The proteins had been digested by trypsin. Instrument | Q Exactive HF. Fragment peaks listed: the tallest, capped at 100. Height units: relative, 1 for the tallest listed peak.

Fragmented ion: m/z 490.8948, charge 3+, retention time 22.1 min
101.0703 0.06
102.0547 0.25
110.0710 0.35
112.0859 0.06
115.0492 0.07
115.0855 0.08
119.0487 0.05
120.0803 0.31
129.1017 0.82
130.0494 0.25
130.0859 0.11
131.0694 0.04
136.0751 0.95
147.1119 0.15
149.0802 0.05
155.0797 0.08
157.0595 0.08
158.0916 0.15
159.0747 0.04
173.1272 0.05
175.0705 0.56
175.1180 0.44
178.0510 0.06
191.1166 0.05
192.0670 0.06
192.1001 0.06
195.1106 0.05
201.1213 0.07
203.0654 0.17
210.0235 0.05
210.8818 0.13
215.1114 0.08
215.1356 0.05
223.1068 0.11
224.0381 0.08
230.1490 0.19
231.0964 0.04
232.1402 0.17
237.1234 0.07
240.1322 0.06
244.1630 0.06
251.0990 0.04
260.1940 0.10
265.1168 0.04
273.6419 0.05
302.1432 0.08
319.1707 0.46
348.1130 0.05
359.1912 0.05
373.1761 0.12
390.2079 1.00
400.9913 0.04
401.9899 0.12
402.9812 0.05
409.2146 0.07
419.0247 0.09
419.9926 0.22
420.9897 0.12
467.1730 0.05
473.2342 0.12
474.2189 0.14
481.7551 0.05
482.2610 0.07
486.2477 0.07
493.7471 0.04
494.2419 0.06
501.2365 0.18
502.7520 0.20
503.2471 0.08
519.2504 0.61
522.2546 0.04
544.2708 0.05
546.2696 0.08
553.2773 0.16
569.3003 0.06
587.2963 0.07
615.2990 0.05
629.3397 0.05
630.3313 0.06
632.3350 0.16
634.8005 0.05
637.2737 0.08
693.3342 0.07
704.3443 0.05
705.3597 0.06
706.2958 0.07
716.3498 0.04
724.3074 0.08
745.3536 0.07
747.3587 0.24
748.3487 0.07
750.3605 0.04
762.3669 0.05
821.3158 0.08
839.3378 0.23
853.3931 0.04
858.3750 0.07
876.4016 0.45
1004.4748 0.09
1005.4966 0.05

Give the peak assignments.
y1 175.1180 | y2 232.1402 | y3 319.1707 | y4 390.2079 | y5 519.2504 | y6 632.3350 | y7 747.3587 | y8 876.4016 | y9^2+ 502.7520 | y10^2+ 553.2773 | y11^2+ 634.8005 | b2 203.0654 | b4 467.1730 | b6 724.3074 | b7 839.3378 | y1-NH3 158.0916 | y2-NH3 215.1114 | y3-NH3 302.1432 | y5-H2O 501.2365 | y9-H2O^2+ 493.7471 | y9-NH3^2+ 494.2419 | y10-H2O^2+ 544.2708 | b6-H2O 706.2958 | a2 175.0705 | internal AS 159.0747 | internal SY-CO 223.1068 | internal TK 230.1490 | internal YT-CO 237.1234 | internal SY 251.0990 | internal YT 265.1168 | internal TKE 359.1912 | internal TKED 474.2189 | internal YTKE 522.2546 | immonium E 102.0547 | immonium R-NH3 112.0859 | immonium Y 136.0751

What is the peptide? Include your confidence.
#1 DSYTKEDLEASGR - 0.99

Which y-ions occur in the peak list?
y1, y2, y3, y4, y5, y6, y7, y8, y9, y10 and y11.